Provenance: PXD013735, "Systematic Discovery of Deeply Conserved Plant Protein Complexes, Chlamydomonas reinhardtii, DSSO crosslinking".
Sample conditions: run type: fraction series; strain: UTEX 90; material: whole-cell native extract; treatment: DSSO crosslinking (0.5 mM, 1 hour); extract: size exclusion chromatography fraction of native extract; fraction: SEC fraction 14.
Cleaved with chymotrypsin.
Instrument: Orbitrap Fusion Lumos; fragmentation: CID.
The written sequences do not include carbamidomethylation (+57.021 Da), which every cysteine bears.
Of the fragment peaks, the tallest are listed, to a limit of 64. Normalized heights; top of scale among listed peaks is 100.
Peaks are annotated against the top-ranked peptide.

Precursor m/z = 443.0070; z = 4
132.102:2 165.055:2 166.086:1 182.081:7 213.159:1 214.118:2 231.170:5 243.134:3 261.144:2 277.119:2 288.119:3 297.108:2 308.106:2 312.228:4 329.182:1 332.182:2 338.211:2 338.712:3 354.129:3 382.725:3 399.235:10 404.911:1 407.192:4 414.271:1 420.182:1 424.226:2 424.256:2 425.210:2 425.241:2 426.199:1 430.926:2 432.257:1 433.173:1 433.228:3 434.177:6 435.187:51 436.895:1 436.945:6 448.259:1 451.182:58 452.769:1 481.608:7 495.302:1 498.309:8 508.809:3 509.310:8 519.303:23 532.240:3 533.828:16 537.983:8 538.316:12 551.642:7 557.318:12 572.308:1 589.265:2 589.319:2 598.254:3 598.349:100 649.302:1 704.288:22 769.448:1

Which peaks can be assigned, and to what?
132.102 y1 +L; 382.725 y6++; 432.257 y7++ +V; 404.911 y10+++ +HVL; 481.608 y12+++ +TE; 519.303 y13+++ +I; 557.318 y14+++ +N; 214.118 b2 +VN; 598.349 y10-NH3++; 769.448 y13-H2O++; 312.228 internal VLV; 329.182 internal NIT

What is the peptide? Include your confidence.
1) VNITEHVLVPEHRIL	strong

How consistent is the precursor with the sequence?
Calculation gives m/z 443.0072, hence an error of -0.4 ppm.

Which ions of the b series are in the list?
b2.

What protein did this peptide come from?
DNA-directed RNA polymerases I, II, and III subunit RPABC1 (CHLRE_09g403219v5, A0A2K3DF68), residues 129 to 143.

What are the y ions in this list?
y1, y6, y7, y10, y12, y13 and y14.